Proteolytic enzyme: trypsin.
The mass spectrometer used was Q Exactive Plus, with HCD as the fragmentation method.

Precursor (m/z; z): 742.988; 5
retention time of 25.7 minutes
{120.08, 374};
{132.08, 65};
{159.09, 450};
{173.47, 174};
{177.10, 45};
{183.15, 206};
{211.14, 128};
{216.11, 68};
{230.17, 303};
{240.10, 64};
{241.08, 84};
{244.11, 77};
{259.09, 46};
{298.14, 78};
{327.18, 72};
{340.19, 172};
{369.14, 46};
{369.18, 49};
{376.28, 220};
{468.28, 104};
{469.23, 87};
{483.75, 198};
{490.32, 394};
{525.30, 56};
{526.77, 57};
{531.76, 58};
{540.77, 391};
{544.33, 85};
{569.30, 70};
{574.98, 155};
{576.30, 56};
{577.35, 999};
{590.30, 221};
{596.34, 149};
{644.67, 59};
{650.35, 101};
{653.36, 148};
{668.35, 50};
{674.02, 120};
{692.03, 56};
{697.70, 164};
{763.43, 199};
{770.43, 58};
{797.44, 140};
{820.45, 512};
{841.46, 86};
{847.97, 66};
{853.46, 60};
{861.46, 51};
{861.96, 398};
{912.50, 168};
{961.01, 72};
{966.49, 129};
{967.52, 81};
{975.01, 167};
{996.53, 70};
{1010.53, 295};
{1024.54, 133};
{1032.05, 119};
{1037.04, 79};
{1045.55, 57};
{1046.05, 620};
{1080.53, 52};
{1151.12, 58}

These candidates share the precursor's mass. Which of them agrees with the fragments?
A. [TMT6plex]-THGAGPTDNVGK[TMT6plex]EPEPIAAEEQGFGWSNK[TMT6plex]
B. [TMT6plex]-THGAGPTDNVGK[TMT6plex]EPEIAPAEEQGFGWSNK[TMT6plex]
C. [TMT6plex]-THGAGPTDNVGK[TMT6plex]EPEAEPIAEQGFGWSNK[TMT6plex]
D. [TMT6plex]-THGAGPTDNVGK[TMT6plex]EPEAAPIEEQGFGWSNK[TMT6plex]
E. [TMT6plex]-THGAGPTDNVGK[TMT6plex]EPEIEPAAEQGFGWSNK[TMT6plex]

Best fit: D

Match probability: 99%
Fragment ions:
  120.08 Imm-F
  159.09 Imm-W
  183.15 int PI-CO
  211.14 int PI
  216.11 int GW-CO
  230.17 intact tag
  241.08 int EE-H2O
  244.11 int GW
  259.09 int EE
  298.14 int PEA
  327.18 b5++
  340.19 int PIE
  369.18 int PEAA
  376.28 y1
  468.28 b2
  469.23 int PIEE
  483.75 b8++
  490.32 y2
  525.30 b3
  531.76 b9-H2O++
  540.77 b9++
  544.33 int GK[TMT6plex]E
  574.98 b13+++
  577.35 y3
  590.30 b10++
  596.34 b4
  650.35 b15+++
  653.36 b5
  674.02 b16+++
  697.70 b17+++
  763.43 y4
  797.44 b12++
  820.45 y5
  853.46 b13-NH3++
  861.96 b13++
  966.49 b8
  967.52 y6
  975.01 b15++
  1010.53 b16++
  1024.54 y7
  1037.04 b17-H2O++
  1046.05 b17++
  1080.53 b9
  1151.12 b19++